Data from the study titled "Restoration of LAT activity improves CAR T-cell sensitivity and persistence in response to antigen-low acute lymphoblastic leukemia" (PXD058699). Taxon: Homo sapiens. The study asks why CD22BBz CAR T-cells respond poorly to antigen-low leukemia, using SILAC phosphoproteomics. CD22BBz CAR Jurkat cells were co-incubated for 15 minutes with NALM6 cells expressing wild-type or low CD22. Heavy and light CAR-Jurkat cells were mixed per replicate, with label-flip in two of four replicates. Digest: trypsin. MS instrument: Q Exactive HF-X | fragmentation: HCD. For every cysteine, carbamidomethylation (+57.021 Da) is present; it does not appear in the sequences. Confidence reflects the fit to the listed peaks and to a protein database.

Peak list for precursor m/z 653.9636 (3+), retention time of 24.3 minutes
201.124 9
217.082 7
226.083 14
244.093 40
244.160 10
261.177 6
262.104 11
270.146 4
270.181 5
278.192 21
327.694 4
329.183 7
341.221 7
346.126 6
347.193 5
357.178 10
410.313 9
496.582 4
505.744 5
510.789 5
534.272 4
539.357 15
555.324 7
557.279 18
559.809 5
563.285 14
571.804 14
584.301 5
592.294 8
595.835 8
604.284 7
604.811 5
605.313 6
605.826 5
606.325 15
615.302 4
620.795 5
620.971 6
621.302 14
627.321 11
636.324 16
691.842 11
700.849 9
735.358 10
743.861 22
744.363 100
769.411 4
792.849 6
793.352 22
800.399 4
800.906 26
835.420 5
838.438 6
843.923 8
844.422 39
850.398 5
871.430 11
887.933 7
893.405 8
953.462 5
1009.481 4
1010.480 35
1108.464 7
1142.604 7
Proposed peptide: SSSISEEK[Label:2H(4)]GDS[Phospho]DDEK[Label:2H(4)]PR[Label:13C(6)] (very strong)
Mods: a SILAC label on K8, phosphorylation on S11, a SILAC label on K15 and a heavy SILAC label on R17
Formula: C67[13C]6H113[2H]8N22O38P
Theoretical neutral mass: 1958.8653 Da
Share of listed intensity explained: 63%
Bonds covered: 10 of 16
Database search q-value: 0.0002
Species: Homo sapiens
Neutral mass: 1958.869 Da
Stretches of unproven order: S5-E7, G9-S11, P16-R17
Ion assignments:
201.124 9 int. SI
217.082 7 int. SE
226.083 14 ?
244.093 40 b3-H2O
244.160 10 ?
261.177 6 y4-H2O^2
262.104 11 b3
270.146 4 ?
270.181 5 y4^2
278.192 21 y2
327.694 4 y5^2
329.183 7 ?
341.221 7 ?
346.126 6 int. SEE
347.193 5 ?
357.178 10 b4-H2O
410.313 9 y3
496.582 4 ?
505.744 5 y9-H3PO4^2
510.789 5 ?
534.272 4 ?
539.357 15 y4
555.324 7 ?
557.279 18 ?
559.809 5 ?
563.285 14 ?
571.804 14 y10-H3PO4^2
584.301 5 ?
592.294 8 ?
595.835 8 ?
604.284 7 ?
604.811 5 ?
605.313 6 ?
605.826 5 ?
606.325 15 ?
615.302 4 ?
620.795 5 y10^2
620.971 6 ?
621.302 14 precursor-H3PO4^3
627.321 11 ?
636.324 16 y11-H3PO4^2
691.842 11 ?
700.849 9 y12-H3PO4^2
735.358 10 ?
743.861 22 ?
744.363 100 y13-H3PO4^2
769.411 4 y6
792.849 6 ?
793.352 22 y13^2
800.399 4 ?
800.906 26 y14-H3PO4^2
835.420 5 ?
838.438 6 y7-H3PO4
843.923 8 ?
844.422 39 y15-H3PO4^2
850.398 5 ?
871.430 11 ?
887.933 7 y16-H3PO4^2
893.405 8 y15^2
953.462 5 y8-H3PO4
1009.481 4 ?
1010.480 35 y9-H3PO4
1108.464 7 y9
1142.604 7 y10-H3PO4